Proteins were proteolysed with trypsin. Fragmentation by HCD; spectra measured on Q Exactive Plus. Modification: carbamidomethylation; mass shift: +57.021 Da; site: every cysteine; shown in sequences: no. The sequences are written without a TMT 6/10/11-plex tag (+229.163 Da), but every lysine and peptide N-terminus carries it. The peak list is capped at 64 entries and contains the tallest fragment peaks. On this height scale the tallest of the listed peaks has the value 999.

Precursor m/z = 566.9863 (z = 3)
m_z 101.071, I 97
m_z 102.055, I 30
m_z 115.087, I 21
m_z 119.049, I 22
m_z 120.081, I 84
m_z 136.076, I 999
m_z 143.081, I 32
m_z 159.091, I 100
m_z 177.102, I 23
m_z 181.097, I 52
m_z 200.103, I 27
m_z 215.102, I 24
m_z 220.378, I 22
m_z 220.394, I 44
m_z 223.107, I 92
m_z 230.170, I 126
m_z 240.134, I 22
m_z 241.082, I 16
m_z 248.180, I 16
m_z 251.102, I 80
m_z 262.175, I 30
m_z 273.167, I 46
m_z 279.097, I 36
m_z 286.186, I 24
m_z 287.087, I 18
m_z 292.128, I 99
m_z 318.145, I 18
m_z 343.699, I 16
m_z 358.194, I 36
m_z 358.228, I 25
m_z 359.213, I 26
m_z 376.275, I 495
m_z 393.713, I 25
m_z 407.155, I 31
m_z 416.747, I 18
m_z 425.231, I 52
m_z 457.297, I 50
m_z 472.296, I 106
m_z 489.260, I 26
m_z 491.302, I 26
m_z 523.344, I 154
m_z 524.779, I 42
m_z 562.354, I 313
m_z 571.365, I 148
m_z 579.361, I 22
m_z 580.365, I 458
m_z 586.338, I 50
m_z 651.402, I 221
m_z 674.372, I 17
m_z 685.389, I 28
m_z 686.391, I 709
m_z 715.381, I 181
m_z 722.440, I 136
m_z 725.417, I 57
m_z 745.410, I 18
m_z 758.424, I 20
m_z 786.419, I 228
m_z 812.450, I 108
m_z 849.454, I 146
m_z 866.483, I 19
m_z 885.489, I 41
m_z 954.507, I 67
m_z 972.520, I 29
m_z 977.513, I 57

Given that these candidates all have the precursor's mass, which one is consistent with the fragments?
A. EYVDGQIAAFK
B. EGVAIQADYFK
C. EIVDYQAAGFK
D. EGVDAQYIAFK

The answer is C.

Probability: 0.99
What each peak is: imm. Q 101.071, imm. E 102.055, internal-AA-CO 115.087, imm. F 120.081, imm. Y 136.076, internal-AA 143.081, internal-QA 200.103, internal-VD 215.102, intact tag 230.170, internal-DY-CO 251.102, y2 2+ 262.175, internal-DY 279.097, internal-YQ 292.128, b1 359.213, y1 376.275, internal-DYQ 407.155, b2 472.296, y2 523.344, y3-H2O 562.354, b3 571.365, y3 580.365, y4 651.402, b4 686.391, y5 722.440, b5 849.454, b6 977.513